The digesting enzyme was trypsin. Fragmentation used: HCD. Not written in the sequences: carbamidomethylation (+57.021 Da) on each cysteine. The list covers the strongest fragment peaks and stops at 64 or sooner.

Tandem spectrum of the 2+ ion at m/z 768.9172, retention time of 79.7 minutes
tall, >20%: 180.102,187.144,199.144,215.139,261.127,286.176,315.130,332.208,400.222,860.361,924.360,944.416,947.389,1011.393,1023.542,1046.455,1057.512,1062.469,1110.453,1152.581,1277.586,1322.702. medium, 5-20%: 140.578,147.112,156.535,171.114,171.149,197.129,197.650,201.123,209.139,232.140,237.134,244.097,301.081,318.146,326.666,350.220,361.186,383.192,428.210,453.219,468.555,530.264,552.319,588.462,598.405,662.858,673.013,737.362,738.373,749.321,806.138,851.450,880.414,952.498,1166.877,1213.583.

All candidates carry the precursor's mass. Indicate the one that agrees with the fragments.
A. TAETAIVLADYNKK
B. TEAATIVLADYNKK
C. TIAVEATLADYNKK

C - TIAVEATLADYNKK.

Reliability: near certain
Assigned peaks:
y1: 147.112
a2: 187.144
b2-H2O: 197.129
b2: 215.139
b3: 286.176
y4: 552.319
y6: 738.373
y7: 851.450
y8: 952.498
y9: 1023.542
y10: 1152.581
y12: 1322.702